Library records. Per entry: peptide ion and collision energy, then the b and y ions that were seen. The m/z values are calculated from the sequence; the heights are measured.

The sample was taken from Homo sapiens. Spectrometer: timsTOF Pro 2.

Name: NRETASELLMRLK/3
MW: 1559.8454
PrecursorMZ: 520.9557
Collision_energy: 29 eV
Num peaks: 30
260.20 167 y2
271.15 110 b2
274.17 107 y4(2+)
330.16 191 b6(2+)
330.71 157 y5(2+)
387.26 156 y6(2+)
394.68 194 b7(2+)
400.19 172 b3
416.30 266 y3
451.22 194 b8(2+)
451.78 150 y7(2+)
495.29 136 y8(2+)
501.24 81 b4
507.76 102 b9(2+)
547.34 493 y4
572.28 512 b5
573.28 129 b10(2+)
581.34 184 y10(2+)
645.86 134 y11(2+)
651.34 136 b11(2+)
659.31 449 b6
660.42 999 y5
707.88 122 b12(2+)
773.51 626 y6
788.35 668 b7
901.44 138 b8
902.55 157 y7
989.58 98 y8
1014.52 46 b9
1060.62 96 y9

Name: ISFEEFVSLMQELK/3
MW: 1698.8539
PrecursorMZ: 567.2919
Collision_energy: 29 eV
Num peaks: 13
260.20 555 y2
389.24 382 y3
477.23 478 b4
517.30 167 y4
606.28 421 b5
648.34 469 y5
753.35 449 b6
761.42 478 y6
793.89 421 y13(2+)
848.45 999 y7
852.41 301 b7
947.52 306 y8
1094.59 110 y9

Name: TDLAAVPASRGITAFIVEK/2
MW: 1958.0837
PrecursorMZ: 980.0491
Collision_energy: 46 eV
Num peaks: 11
401.20 577 b4
472.24 244 b5
571.31 422 b6
635.38 999 y5
706.41 407 y6
807.46 414 y7
982.53 540 b10
1291.74 355 y12
1388.79 407 y13
1471.79 474 b15
1584.87 259 b16

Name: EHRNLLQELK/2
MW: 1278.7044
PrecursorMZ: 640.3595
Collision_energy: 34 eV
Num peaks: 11
260.20 999 y2
389.24 459 y3
517.30 52 y4
537.25 575 b4
630.38 505 y5
763.42 773 b6
857.51 923 y7
891.48 349 b7
1013.61 354 y8
1020.52 424 b8
1133.61 616 b9

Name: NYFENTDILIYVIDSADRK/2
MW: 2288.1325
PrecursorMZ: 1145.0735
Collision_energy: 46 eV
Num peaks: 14
425.18 680 b3
554.22 285 b4
576.31 977 y5
691.34 999 y6
804.42 428 y7
884.34 922 b7
903.49 680 y8
997.43 834 b8
1066.55 823 y9
1110.51 692 b9
1179.64 406 y10
1223.59 724 b10
1386.66 516 b11
1520.83 593 y13

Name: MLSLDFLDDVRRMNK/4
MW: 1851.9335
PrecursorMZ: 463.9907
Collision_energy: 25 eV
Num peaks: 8
332.16 357 b3
517.26 667 y8(2+)
573.81 181 y9(2+)
647.34 400 y10(2+)
704.85 999 y11(2+)
761.40 370 y12(2+)
803.47 177 y6
804.91 340 y13(2+)

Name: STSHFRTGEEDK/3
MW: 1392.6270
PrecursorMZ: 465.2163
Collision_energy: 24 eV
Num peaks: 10
262.14 614 y2
417.70 748 y7(2+)
491.24 545 y8(2+)
559.76 860 y9(2+)
566.75 999 b10(2+)
603.28 507 y10(2+)
624.27 764 b11(2+)
653.80 358 y11(2+)
678.29 224 y6
981.46 289 y8

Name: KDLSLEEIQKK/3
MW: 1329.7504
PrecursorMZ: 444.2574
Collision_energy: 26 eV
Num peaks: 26
122.57 79 b2(2+)
244.13 194 b2
258.68 270 y4(2+)
275.21 128 y2
323.20 131 y5(2+)
343.69 192 b6(2+)
357.21 470 b3
387.72 179 y6(2+)
403.27 739 y3
408.21 123 b7(2+)
444.25 791 b4
444.26 742 y7(2+)
487.78 323 y8(2+)
516.35 799 y4
544.32 343 y9(2+)
557.33 777 b5
592.83 100 b10(2+)
601.83 455 y10(2+)
645.39 999 y5
686.37 426 b6
774.44 884 y6
815.41 505 b7
887.52 138 y7
928.50 123 b8
974.55 231 y8
1056.56 74 b9

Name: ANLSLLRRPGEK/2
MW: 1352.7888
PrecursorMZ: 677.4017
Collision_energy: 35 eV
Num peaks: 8
430.23 999 y4
586.33 597 y5
742.43 69 y6
855.52 451 y7
924.57 493 b8
1021.63 236 b9
1055.63 305 y9
1078.65 395 b10

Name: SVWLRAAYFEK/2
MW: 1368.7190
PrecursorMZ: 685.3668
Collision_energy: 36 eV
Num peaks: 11
276.16 495 y2
486.27 989 b4
586.29 514 y4
657.32 407 y5
713.41 873 b6
784.45 659 b7
947.51 999 b8
997.55 699 y8
1094.58 601 b9
1183.63 844 y9
1223.62 543 b10

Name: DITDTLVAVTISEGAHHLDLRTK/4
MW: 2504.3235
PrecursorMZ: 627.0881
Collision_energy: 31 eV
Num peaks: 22
229.12 336 b2
404.26 801 y3
517.35 818 y4
546.24 939 b5
574.32 862 y10(2+)
632.37 259 y5
659.32 741 b6
682.36 827 y12(2+)
738.90 767 y13(2+)
745.46 379 y6
758.39 491 b7
789.42 913 y14(2+)
838.96 715 y15(2+)
874.48 999 y16(2+)
882.52 500 y7
924.01 732 y17(2+)
980.55 508 y18(2+)
1019.57 715 y8
1031.08 732 y19(2+)
1147.63 836 y10
1276.68 508 y11
1363.71 362 y12

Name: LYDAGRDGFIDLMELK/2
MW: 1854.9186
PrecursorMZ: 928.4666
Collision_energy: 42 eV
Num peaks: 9
277.15 614 b2
389.24 999 y3
520.28 511 y4
633.36 456 y5
748.39 354 y6
791.37 991 b7
1108.54 354 b10
1223.57 708 b11
1467.69 378 b13